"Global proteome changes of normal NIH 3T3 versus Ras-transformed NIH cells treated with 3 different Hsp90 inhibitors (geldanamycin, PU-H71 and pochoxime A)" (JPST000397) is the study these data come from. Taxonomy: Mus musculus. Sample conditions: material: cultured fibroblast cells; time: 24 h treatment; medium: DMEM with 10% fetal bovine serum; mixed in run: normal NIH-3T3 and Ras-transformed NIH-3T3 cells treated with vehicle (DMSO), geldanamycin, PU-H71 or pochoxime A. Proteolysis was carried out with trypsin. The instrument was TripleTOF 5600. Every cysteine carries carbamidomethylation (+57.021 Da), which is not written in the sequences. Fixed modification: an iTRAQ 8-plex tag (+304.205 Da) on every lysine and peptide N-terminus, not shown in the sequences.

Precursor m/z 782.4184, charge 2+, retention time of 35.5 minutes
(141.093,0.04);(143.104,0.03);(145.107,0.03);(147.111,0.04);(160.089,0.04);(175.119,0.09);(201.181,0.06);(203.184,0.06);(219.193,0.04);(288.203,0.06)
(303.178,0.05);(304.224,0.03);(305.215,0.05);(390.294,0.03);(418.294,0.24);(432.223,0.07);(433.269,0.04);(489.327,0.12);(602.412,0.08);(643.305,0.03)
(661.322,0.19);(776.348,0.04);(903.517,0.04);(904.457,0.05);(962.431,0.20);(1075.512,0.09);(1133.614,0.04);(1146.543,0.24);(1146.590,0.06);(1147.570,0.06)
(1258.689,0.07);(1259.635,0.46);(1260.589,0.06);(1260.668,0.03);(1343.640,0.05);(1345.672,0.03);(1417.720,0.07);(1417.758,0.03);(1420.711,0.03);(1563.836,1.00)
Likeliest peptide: LAIWDTAGQER
Probability correct: 99%
Runners-up: none
Modified residues: only the fixed ones | Chemical formula: C62[13C]7H110N19[15N]O21 | Theoretical neutral mass: 1562.8360 Da | Explained intensity: 62% | Bond coverage: 8 of 10 | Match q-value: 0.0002 | Order not shown by the fragments: T6-G8
Peak assignments: 175.12 [y1 +R], 432.22 [y3 +QE], 661.32 [y6 +TAG], 776.35 [y7 +D], 962.43 [y8 +W], 1075.51 [y9 +I], 1146.54 [y10 +A], 418.29 [b1 +L], 489.33 [b2 +A], 602.41 [b3 +I], 903.52 [b5 +WD], 1260.67 [b9], 643.31 [y6-H2O], 390.29 [a1], 1563.84 [precursor]